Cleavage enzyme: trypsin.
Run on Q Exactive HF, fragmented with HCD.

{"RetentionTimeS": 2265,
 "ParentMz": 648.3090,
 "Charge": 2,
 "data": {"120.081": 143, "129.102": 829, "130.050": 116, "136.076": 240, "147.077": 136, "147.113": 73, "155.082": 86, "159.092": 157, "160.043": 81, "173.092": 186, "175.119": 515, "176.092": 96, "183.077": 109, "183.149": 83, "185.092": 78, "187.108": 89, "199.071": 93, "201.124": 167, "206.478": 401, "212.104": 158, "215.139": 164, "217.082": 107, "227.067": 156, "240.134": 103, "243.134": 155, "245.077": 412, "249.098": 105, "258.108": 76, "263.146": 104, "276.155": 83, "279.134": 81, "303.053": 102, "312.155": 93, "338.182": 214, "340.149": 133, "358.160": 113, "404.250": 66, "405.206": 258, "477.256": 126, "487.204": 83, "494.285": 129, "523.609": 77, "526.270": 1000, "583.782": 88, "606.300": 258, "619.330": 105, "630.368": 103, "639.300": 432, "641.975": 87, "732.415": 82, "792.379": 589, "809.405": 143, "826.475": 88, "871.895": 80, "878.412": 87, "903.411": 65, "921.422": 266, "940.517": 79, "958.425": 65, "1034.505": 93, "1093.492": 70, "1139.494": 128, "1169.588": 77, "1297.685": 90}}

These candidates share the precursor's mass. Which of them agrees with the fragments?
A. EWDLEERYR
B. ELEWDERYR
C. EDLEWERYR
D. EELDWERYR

(C)
The counts of b and y ions that match are 5 for A, 6 for B, 11 for C and 8 for D.

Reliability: secure, 99%
Annotated peaks:
y1 175.119
y2 338.182
y3 494.285
y5 809.405
y5(2+) 405.206
y7(2+) 526.270
y8(2+) 583.782
b2 245.077
b3 358.160
b4 487.204
b7 958.425
y3-NH3 477.256
y4-NH3 606.300
y5-NH3 792.379
y6-NH3 921.422
y7-NH3 1034.505
b2-H2O 227.067
b3-H2O 340.149
a2 217.082
precursor-H2O(2+) 639.300
internal-LE-CO 215.139
internal-LE 243.134
Imm-Y 136.076
Imm-W 159.092